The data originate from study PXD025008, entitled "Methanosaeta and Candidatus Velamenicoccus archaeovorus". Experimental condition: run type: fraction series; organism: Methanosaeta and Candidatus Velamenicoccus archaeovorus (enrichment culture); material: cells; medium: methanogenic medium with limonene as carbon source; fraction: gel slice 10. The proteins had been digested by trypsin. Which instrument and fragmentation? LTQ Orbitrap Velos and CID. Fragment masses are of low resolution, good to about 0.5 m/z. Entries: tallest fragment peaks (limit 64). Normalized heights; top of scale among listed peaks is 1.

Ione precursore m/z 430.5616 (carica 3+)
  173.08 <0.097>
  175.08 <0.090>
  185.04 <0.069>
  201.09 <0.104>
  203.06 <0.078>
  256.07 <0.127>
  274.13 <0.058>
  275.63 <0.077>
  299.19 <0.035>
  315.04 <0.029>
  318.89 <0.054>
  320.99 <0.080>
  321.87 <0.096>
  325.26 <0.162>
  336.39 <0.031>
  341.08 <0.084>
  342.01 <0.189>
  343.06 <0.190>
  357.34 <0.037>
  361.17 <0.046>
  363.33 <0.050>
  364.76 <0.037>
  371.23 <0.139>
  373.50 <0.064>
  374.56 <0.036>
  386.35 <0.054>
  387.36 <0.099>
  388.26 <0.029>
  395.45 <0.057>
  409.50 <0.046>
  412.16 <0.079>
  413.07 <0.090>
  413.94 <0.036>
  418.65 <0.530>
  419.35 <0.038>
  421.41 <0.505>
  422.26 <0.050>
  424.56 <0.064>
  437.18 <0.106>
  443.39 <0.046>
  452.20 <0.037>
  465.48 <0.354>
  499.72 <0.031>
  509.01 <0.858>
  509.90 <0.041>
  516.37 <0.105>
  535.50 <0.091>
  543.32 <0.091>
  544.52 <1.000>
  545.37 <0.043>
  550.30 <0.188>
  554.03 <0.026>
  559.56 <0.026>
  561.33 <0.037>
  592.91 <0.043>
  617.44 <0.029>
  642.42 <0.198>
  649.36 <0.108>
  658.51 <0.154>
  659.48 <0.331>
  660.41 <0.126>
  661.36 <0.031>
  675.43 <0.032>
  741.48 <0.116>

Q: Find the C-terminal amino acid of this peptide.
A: Arginine (R)

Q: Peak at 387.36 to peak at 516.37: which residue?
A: Taking the difference yields 129.01, in agreement with glutamate (E), residue mass 129.04.

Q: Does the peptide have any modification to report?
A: None.

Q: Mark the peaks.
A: {"y3 +LVR": 387.36, "y4 +E": 516.37, "y7(2+) +DKI": 437.18, "y8(2+) +G": 465.48, "y10(2+) +AS": 544.52, "b2 +DS": 203.06, "b4 +AS": 361.17, "y10-18(2+)": 535.50, "y1 or a2": 175.08, "y9(2+) or b10(2+)": 509.01, "y3 iso1": 388.26}

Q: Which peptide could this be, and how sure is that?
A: DSASGDKIELVR (very high, 99%)

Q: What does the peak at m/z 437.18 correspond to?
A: m/z 437.18 = y7(2+); the last 7 residues (DKIELVR), charge 2+.

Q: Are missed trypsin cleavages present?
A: It contains 1, located after K7.

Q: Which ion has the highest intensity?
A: The identity of the m/z 544.52 peak is y10(2+): the last 10 residues (ASGDKIELVR), charge 2+.